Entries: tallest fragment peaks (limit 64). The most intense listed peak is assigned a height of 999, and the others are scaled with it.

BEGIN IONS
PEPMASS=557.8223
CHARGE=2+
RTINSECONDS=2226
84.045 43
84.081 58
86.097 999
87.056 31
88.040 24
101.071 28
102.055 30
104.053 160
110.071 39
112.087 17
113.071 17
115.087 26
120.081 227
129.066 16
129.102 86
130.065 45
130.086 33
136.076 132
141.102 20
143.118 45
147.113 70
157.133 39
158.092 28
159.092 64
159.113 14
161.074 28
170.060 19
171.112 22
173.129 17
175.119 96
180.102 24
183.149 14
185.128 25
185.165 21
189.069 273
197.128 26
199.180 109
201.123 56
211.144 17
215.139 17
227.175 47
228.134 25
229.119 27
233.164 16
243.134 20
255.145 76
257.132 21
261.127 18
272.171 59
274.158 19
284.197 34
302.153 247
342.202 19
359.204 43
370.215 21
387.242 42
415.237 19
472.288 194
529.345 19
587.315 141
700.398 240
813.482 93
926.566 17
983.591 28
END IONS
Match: MGLLLDISPR
Confidence: 35%
Next best: MGLILDISPR, probability 30%; MGLILDLSPR, probability 30%
Observed mass: 1113.630 Da
What each peak is for the first candidate: y(1)+ 175.119 | y(2)+ 272.171 | y(3)+ 359.204 | y(4)+ 472.288 | y(5)+ 587.315 | y(6)+ 700.398 | y(7)+ 813.482 | y(8)+ 926.566 | y(9)+ 983.591 | b(2)+ 189.069 | b(3)+ 302.153 | b(4)+ 415.237 | y(1)-NH3+ 158.092 | y(2)-NH3+ 255.145 | a(2)+ 161.074 | a(3)+ 274.158 | a(4)+ 387.242 | internal GL-CO 143.118 | internal GL 171.112 | internal IS-CO 173.129 | internal LL-CO 199.180 | internal IS 201.123 | internal LL 227.175 | internal LD 229.119 | internal GLL 284.197 | internal LLD 342.202 | L/I immonium 86.097 | D immonium 88.040 | M immonium 104.053 | R-NH3 immonium 112.087

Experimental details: enzyme=trypsin. Mass spectrometer: Q Exactive. Fragmentation method: HCD.